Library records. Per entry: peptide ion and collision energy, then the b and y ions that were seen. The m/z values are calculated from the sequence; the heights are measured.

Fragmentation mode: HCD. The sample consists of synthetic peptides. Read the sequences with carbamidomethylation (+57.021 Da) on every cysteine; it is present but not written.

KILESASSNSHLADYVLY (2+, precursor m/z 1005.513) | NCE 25
242.186 (0.02) [b2]
295.165 (0.06) [y2]
355.270 (0.03) [b3]
394.234 (0.02) [y3]
484.313 (0.03) [b4]
557.297 (0.02) [y4]
571.345 (0.01) [b5]
577.794 (0.03) [b11^2]
634.336 (0.04) [b12^2]
642.382 (0.03) [b6]
669.854 (0.05) [b13^2]
727.368 (0.23) [b14^2]
729.414 (0.01) [b7]
808.899 (0.48) [b15^2]
858.434 (1.00) [b16^2]
914.976 (0.75) [b17^2]
930.489 (0.01) [b9]
993.504 (0.01) [y8]
1154.580 (0.02) [b11]
1267.664 (0.02) [b12]
1338.701 (0.02) [b13]
1368.643 (0.01) [y12]

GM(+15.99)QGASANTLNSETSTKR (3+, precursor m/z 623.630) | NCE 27
175.119 (0.02) [y1]
205.064 (0.31) [b2]
333.123 (0.11) [b3]
390.144 (0.03) [b4]
404.712 (0.02) [y7^2]
461.181 (0.03) [b5]
461.733 (0.04) [y8^2]
491.294 (0.02) [y4]
518.275 (0.03) [y9^2]
568.799 (0.06) [y10^2]
592.341 (0.04) [y5]
625.820 (0.15) [y11^2]
661.339 (0.16) [y12^2]
704.855 (0.43) [y13^2]
721.384 (0.03) [y6]
740.374 (0.25) [y14^2]
768.884 (0.87) [y15^2]
808.416 (0.08) [y7]
832.914 (1.00) [y16^2]
834.341 (0.01) [b9]
922.459 (0.18) [y8]
1035.543 (0.05) [y9]
1136.591 (0.02) [y10]
1250.634 (0.03) [y11]

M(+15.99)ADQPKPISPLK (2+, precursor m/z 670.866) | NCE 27
147.113 (0.35) [y1]
219.080 (0.28) [b2]
260.197 (0.06) [y2]
334.107 (0.23) [b3]
357.250 (0.53) [y3]
444.282 (0.28) [y4]
449.229 (0.02) [b8^2]
462.165 (0.45) [b4]
492.745 (0.04) [b9^2]
504.316 (0.13) [y9^2]
541.271 (0.17) [b10^2]
559.218 (0.03) [b5]
561.830 (0.23) [y10^2]
597.348 (0.09) [y11^2]
597.813 (0.04) [b11^2]
654.419 (0.44) [y6]
687.313 (0.06) [b6]
782.513 (0.05) [y7]
784.366 (0.02) [b7]
879.566 (1.00) [y8]
897.450 (0.13) [b8]
984.482 (0.34) [b9]
1007.625 (0.13) [y9]
1122.652 (0.14) [y10]
1193.689 (0.04) [y11]
1194.619 (0.27) [b11]